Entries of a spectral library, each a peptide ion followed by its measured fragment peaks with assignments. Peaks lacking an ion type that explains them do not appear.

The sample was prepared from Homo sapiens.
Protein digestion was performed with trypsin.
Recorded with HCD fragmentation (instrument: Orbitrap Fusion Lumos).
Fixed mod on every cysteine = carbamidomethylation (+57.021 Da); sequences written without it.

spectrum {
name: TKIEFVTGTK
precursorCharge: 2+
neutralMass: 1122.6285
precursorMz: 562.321
m/z | интенсивность | отнесение
:-: | :-: | :-:
120.080 | 2 | imm. F
129.101 | 39 | y1-H2O
147.112 | 4 | y1
212.138 | 5 | b2-H2O
213.123 | 2 | b2-NH3
230.149 | 21 | b2
243.133 | 2 | internal IE
305.181 | 4 | y3
325.222 | 3 | b3-H2O
343.233 | 10 | b3
390.202 | 2 | internal IEF
406.228 | 11 | y4
472.276 | 2 | b4
503.285 | 2 | y9-NH3^2+
505.297 | 5 | y5
511.796 | 13 | y9^2+
553.316 | 5 | precursor-H2O^2+
601.333 | 5 | b5-H2O
652.365 | 14 | y6
763.397 | 5 | y7-H2O
781.407 | 40 | y7
876.479 | 9 | b8
894.491 | 100 | y8
}
P(correct): 99%

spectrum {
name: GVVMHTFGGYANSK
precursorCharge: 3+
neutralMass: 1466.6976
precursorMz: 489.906
m/z | интенсивность | отнесение
:-: | :-: | :-:
129.102 | 100 | a2
130.086 | 4 | y1-NH3
136.076 | 19 | imm. Y
147.112 | 7 | y1
157.097 | 25 | b2
234.145 | 12 | y2
239.114 | 8 | internal HT
269.107 | 23 | internal MH
348.188 | 8 | y3
368.175 | 20 | internal VMH
370.154 | 5 | internal MHT
419.225 | 15 | y4
469.222 | 5 | internal VMHT
532.252 | 28 | y10-H2O^2+
541.257 | 32 | y10^2+
582.289 | 5 | y5
597.772 | 8 | y11-H2O^2+
606.776 | 6 | y11^2+
639.309 | 9 | y6
647.307 | 12 | y12-H2O^2+
647.808 | 13 | y12-H2O^2+ 13C
656.311 | 21 | y12^2+
656.813 | 28 | y12^2+ 13C
696.331 | 26 | y7
843.399 | 31 | y8
926.437 | 5 | y9-H2O
927.428 | 5 | y9-NH3
944.447 | 40 | y9
1081.504 | 10 | y10
1082.509 | 10 | y10 13C
}
P(correct): 99%

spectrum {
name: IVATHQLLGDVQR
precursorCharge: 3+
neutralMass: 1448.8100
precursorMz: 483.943
m/z | интенсивность | отнесение
:-: | :-: | :-:
175.119 | 38 | y1
185.164 | 89 | a2
213.159 | 33 | b2
310.150 | 18 | internal ATH
402.246 | 35 | y3
438.210 | 24 | internal ATHQ
492.293 | 21 | internal HQLL
517.272 | 13 | y4
533.294 | 82 | y9^2+
574.294 | 100 | y5
583.819 | 22 | y10^2+
619.335 | 82 | y11^2+
650.360 | 18 | b6
659.864 | 22 | y12-H2O^2+
668.870 | 51 | y12^2+
687.378 | 82 | y6
763.443 | 26 | b7
800.462 | 86 | y7
911.499 | 15 | y8-NH3
928.520 | 80 | y8
1065.578 | 13 | y9
}
P(correct): 99%

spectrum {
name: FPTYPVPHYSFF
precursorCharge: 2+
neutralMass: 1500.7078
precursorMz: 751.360
m/z | интенсивность | отнесение
:-: | :-: | :-:
136.075 | 23 | imm. Y
171.112 | 5 | internal PT-CO
181.097 | 6 | internal PT-H2O
199.107 | 5 | internal PT
207.124 | 6 | internal PH-CO
217.133 | 17 | a2
235.119 | 13 | internal PH
245.128 | 14 | b2
313.154 | 11 | y2
328.166 | 16 | b3-H2O
344.160 | 12 | internal PTY-H2O
346.175 | 16 | b3
362.171 | 11 | internal PTY
398.182 | 7 | internal PHY
470.240 | 8 | b8^2+
481.244 | 18 | a4
485.213 | 10 | internal PHYS
491.230 | 12 | b4-H2O
509.238 | 12 | b4
551.773 | 7 | b9^2+
586.282 | 19 | b10-H2O^2+
594.304 | 10 | internal PVPHY
595.288 | 18 | b10^2+
632.282 | 10 | internal PHYSF
668.821 | 5 | b11^2+
677.827 | 29 | y11^2+
681.336 | 10 | internal PVPHYS
700.310 | 10 | y5
705.361 | 9 | b6
797.361 | 100 | y6
802.413 | 8 | b7
939.467 | 12 | b8
993.481 | 87 | y8
1156.543 | 34 | y9
1257.592 | 22 | y10
}
P(correct): 99%

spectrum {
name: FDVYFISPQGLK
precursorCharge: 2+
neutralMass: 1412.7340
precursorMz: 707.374
m/z | интенсивность | отнесение
:-: | :-: | :-:
129.102 | 10 | y1-H2O
130.086 | 9 | y1-NH3
136.076 | 12 | imm. Y
147.112 | 23 | y1
235.107 | 10 | a2
263.102 | 41 | b2
362.171 | 35 | b3
525.233 | 9 | b4
542.329 | 36 | y5
629.362 | 65 | y6
742.446 | 63 | y7
889.513 | 100 | y8
1052.577 | 87 | y9
1151.644 | 14 | y10
}
P(correct): 99%